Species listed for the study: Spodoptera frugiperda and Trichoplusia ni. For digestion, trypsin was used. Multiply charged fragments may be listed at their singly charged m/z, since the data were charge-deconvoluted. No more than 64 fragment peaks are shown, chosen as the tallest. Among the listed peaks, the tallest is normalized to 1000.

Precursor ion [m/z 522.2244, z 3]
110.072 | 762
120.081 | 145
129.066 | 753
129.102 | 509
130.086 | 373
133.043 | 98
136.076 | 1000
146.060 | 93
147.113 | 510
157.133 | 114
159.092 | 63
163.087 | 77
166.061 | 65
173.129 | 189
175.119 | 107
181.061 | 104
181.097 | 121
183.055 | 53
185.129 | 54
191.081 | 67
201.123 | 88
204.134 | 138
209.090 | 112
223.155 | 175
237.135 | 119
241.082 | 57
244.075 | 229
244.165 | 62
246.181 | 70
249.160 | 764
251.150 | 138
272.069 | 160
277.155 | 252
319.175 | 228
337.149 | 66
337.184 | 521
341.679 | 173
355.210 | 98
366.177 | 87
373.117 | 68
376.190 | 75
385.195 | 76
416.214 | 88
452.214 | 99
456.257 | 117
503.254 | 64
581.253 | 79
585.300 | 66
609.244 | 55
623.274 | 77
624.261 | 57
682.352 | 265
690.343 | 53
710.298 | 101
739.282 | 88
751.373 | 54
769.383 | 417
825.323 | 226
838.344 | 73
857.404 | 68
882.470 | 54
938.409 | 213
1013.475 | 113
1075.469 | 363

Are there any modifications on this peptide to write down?
Yes. The peptide carries the following: carbamidomethylation on C2 and oxidation to kynurenine on W11.

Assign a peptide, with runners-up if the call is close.
EC[+57.0215]TVHIDEEDW[+3.9949]K
Certainty: 90%

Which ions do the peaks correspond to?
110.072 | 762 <H immonium>
120.081 | 145 <unknown>
129.066 | 753 <unknown>
129.102 | 509 <y1-H2O>
130.086 | 373 <y1-NH3>
133.043 | 98 <C(cam) immonium>
136.076 | 1000 <unknown>
146.060 | 93 <unknown>
147.113 | 510 <y1>
157.133 | 114 <unknown>
159.092 | 63 <W immonium>
163.087 | 77 <unknown>
166.061 | 65 <unknown>
173.129 | 189 <unknown>
175.119 | 107 <unknown>
181.061 | 104 <unknown>
181.097 | 121 <unknown>
183.055 | 53 <unknown>
185.129 | 54 <unknown>
191.081 | 67 <unknown>
201.123 | 88 <unknown>
204.134 | 138 <unknown>
209.090 | 112 <unknown>
223.155 | 175 <unknown>
237.135 | 119 <unknown>
241.082 | 57 <unknown>
244.075 | 229 <unknown>
244.165 | 62 <unknown>
246.181 | 70 <unknown>
249.160 | 764 <unknown>
251.150 | 138 <unknown>
272.069 | 160 <b2-H2O>
277.155 | 252 <unknown>
319.175 | 228 <y2-H2O>
337.149 | 66 <unknown>
337.184 | 521 <y2>
341.679 | 173 <unknown>
355.210 | 98 <unknown>
366.177 | 87 <HID internal>
373.117 | 68 <b3-H2O>
376.190 | 75 <unknown>
385.195 | 76 <unknown>
416.214 | 88 <unknown>
452.214 | 99 <y3>
456.257 | 117 <unknown>
503.254 | 64 <unknown>
581.253 | 79 <y4>
585.300 | 66 <unknown>
609.244 | 55 <b5-H2O>
623.274 | 77 <unknown>
624.261 | 57 <unknown>
682.352 | 265 <unknown>
690.343 | 53 <unknown>
710.298 | 101 <y5>
739.282 | 88 <unknown>
751.373 | 54 <unknown>
769.383 | 417 <unknown>
825.323 | 226 <y6>
838.344 | 73 <unknown>
857.404 | 68 <unknown>
882.470 | 54 <unknown>
938.409 | 213 <y7>
1013.475 | 113 <unknown>
1075.469 | 363 <y8>

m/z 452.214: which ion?
That peak, m/z 452.214, is y3: the last 3 residues (DWK), charge 1+.

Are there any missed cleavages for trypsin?
No.

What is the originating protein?
SFRICE_007005 (SFRICE_007005, A0A2H1WK67, Spodoptera frugiperda), residues 58 to 69 (other genes whose proteins hold it: 2).